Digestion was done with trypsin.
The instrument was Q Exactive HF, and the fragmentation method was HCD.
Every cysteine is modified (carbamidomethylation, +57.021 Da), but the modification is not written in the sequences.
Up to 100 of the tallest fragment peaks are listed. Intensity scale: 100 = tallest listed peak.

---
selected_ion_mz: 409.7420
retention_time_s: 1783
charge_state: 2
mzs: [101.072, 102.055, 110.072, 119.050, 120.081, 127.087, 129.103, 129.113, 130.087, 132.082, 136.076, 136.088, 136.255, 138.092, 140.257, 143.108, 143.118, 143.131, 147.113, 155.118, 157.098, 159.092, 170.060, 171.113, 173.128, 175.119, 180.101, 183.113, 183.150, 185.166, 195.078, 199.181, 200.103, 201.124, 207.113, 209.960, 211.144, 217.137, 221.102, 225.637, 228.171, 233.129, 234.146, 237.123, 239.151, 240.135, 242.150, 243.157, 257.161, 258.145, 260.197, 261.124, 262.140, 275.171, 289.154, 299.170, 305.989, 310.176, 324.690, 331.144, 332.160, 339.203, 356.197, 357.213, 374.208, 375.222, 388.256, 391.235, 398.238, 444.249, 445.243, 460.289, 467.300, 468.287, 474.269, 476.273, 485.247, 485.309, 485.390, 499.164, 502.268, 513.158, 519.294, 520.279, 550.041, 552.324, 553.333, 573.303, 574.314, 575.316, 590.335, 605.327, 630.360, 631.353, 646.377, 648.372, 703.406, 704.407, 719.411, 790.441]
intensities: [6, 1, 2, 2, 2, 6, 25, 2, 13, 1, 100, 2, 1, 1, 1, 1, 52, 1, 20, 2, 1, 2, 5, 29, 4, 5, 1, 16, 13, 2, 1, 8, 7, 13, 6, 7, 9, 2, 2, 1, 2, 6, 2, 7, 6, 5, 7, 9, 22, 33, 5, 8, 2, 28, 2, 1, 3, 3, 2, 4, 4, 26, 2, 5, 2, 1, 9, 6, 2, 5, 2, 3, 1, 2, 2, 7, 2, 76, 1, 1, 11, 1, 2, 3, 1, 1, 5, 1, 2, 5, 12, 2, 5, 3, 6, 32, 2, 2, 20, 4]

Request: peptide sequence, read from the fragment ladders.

Neutral precursor mass: 817.469 Da, from m/z 409.7420 at charge 2+.

y ladder, read from the C-terminal end, beginning with water plus a proton (19.018):
y1 147.113: +128.095 = K
y2 275.171: +128.058 = Q
y3 388.256: +113.085 = L/I
y4 485.309: +97.053 = P
y5 648.372: +163.063 = Y
y6 719.411: +71.039 = A
From the last y ion to the whole peptide (MH+): 99.07 = V

Record: peptide VAYPIQK, matched; mass 817.470 Da, calculated. The mass differences alone cannot distinguish L from I.

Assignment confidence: near certain, 99%
Annotated peaks:
- 136.08: imm. Y
- 485.31: y4
- 143.12: a2
- 258.15: y2-NH3
- 648.37: y5
- 171.11: b2
- 275.17: y2
- 339.20: internal-PIQ
- 129.10: y1-H2O
- 257.16: y2-H2O
- 719.41: y6
- 147.11: y1
- 183.15: internal-PI-CO
- 130.09: y1-NH3
- 502.27: internal-YPIQ
- 243.16: y4++
- 211.14: internal-PI
- 388.26: y3
- 261.12: internal-YP
- 242.15: internal-IQ
- 101.07: imm. Q
- 233.13: internal-YP-CO
- 332.16: internal-AYP
- 324.69: y5++
- 374.21: internal-YPI
- 468.29: y4-NH3
- 445.24: internal-AYPI
- 467.30: y4-H2O